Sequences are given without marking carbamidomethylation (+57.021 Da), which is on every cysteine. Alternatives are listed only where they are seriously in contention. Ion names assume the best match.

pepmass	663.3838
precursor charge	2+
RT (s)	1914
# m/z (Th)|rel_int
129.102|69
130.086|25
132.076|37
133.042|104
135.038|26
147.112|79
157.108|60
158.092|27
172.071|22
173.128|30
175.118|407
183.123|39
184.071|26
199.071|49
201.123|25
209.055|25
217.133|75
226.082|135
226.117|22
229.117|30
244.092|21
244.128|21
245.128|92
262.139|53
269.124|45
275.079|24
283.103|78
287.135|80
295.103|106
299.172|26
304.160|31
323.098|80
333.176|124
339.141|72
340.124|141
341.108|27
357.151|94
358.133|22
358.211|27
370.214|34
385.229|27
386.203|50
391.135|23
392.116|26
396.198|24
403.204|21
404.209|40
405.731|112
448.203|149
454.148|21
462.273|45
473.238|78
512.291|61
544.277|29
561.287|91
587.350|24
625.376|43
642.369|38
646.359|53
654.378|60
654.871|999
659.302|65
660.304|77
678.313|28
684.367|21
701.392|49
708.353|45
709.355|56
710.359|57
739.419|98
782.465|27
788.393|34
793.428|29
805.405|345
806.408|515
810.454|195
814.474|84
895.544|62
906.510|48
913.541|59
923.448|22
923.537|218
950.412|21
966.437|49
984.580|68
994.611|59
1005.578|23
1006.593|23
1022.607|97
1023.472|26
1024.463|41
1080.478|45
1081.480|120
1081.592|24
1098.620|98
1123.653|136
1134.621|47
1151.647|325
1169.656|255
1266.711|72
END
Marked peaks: 175.118 is y1 +R, 304.160 is y2 +E, 587.350 is y5 +ALV, 701.392 is y6 +N, 814.474 is y7 +L, 913.541 is y8 +V, 984.580 is y9 +A, 1098.620 is y10 +N, 1169.656 is y11 +A, 512.291 is b5, 625.376 is b6 +L, 739.419 is b7 +N, 370.214 is b7²⁺, 810.454 is b8 +A, 405.731 is b8²⁺, 923.537 is b9 +L, 462.273 is b9²⁺, 1022.607 is b10 +V, 1151.647 is b11 +E, 157.108 is y1-H2O, 158.092 is y1-NH3, 287.135 is y2-NH3, 386.203 is y3-NH3, 684.367 is y6-NH3, 1081.592 is y10-NH3, 396.198 is b4-NH3, 793.428 is b8-NH3, 906.510 is b9-NH3, 1005.578 is b10-NH3, 1134.621 is b11-NH3, 782.465 is a8, 895.544 is a9, 994.611 is a10, 1123.653 is a11, 654.378 is p-H2O²⁺, 654.871 is p-NH3²⁺, 201.123 is internal VE-CO, 229.117 is internal VE, 299.172 is internal LNA
Sequences that fit:
1. RANAVLNALVER (0.99)
PTMs: none
Error: -3.4 ppm
Matched intensity: 51%
Cleavages seen: 11 of 11
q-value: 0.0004

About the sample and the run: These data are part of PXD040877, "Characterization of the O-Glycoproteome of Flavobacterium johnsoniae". organism=Flavobacterium johnsoniae UW101. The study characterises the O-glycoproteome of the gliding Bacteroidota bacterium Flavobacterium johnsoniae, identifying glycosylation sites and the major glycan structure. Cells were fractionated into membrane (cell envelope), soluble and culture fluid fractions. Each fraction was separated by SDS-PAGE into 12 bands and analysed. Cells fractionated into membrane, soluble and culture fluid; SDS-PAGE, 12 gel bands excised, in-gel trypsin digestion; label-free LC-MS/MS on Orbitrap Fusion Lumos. Conditions of this sample: strain: UW101; extract: SDS-PAGE gel bands, trypsin digest. Protease used: trypsin. The experiment used Orbitrap Fusion Lumos as its mass spectrometer.